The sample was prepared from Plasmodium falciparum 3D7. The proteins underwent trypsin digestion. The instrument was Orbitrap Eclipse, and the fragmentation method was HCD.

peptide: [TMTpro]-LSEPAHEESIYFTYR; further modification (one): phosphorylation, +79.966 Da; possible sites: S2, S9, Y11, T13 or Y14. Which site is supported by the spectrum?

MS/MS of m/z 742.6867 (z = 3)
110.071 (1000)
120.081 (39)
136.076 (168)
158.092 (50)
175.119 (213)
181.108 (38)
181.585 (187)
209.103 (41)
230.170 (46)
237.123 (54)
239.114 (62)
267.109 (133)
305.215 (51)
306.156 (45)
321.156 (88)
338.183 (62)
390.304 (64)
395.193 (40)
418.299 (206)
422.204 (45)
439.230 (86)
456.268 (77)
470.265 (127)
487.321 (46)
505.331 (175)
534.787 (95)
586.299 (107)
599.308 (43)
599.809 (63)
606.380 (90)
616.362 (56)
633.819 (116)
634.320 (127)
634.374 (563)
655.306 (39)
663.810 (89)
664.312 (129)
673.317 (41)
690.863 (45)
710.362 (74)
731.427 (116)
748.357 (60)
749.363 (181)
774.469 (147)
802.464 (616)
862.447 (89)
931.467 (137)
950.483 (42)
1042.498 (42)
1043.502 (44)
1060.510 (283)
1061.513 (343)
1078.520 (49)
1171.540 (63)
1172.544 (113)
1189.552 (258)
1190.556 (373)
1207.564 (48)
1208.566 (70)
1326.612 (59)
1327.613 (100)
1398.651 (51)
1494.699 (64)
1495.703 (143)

The modification is located at S9, i.e. [TMTpro]-LSEPAHEES[Phospho]IYFTYR. Compatible with y_5 at 749.363 and y_6 at 862.447: S9. Not compatible: Y11. Agreement with y_4 at 586.299, y_5 at 749.363 and y_6 at 862.447 is found for S9 but not for T13. Agreement with y_4 at 586.299, y_5 at 749.363 and y_6 at 862.447 is found for S9 but not for Y14.

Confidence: 99%
Assignments:
| m/z | ion |
|---|---|
| 110.071 | immonium H |
| 120.081 | immonium F |
| 136.076 | immonium Y |
| 158.092 | y_1-17 |
| 175.119 | y_1 |
| 181.108 | int AH-28 |
| 209.103 | int AH |
| 239.114 | int HE-28 |
| 267.109 | int HE |
| 305.215 | tag ion |
| 306.156 | int PAH |
| 321.156 | y_2-17 |
| 338.183 | y_2 |
| 390.304 | a_1 |
| 418.299 | b_1 |
| 422.204 | y_3-17 |
| 439.230 | y_3 |
| 470.265 | b_6(2+) |
| 487.321 | b_2-18 |
| 505.331 | b_2 |
| 534.787 | b_7(2+) |
| 586.299 | y_4 |
| 599.308 | b_8(2+) |
| 599.809 | b_8(2+) iso1 |
| 606.380 | a_3 |
| 616.362 | b_3-18 |
| 633.819 | b_9-98(2+) |
| 634.320 | b_9-98(2+) iso1 |
| 634.374 | b_3 |
| 663.810 | y_10-98(2+) |
| 664.312 | y_10-98(2+) iso1 |
| 731.427 | b_4 |
| 749.363 | y_5 |
| 774.469 | a_5 |
| 802.464 | b_5 |
| 862.447 | y_6 |
| 931.467 | y_7-98 |
| 1060.510 | y_8-98 |
| 1061.513 | y_8-98 iso1 |
| 1189.552 | y_9-98 |
| 1190.556 | y_9-98 iso1 |
| 1326.612 | y_10-98 |
| 1494.699 | y_12-98 |